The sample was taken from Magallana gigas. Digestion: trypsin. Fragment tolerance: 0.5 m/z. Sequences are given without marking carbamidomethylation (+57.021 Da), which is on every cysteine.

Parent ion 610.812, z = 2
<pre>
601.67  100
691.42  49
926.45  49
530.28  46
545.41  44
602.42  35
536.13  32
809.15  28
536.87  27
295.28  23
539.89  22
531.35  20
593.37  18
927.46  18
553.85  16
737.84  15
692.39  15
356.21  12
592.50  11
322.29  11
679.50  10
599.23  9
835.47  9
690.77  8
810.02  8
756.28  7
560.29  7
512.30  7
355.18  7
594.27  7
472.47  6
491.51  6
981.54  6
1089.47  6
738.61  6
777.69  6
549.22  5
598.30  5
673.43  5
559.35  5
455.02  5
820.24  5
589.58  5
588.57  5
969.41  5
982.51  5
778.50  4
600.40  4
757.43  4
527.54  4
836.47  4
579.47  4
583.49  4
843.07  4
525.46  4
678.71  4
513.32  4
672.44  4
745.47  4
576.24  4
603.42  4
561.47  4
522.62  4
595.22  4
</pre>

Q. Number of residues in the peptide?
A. Residues: 11.

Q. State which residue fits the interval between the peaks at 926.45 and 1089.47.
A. The residue matching the gap of 163.02 is tyrosine (Y), residue mass 163.06.

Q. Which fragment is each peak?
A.
- 295.28: y2 +YL
- 691.42: y6
- 530.28: b5
- 756.28: b7 +PE
- 926.45: b9 +GL
- 1089.47: b10 +Y
- 545.41: b10^2
- 576.24: y5-H2O
- 673.43: y6-H2O
- 355.18: b3-NH3
- 512.30: b5-H2O
- 601.67: p-H2O^2
- 531.35: b5 iso1
- 692.39: y6 iso1
- 757.43: b7 iso1
- 927.46: b9 iso1

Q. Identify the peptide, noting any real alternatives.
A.
1. KNEGTPEGLYL (99%)

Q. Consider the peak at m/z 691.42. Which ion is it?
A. Ion: y6. m/z: 691.42. Corresponds to the last 6 residues (PEGLYL), charge 1+.

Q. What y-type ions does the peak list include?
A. y2 and y6.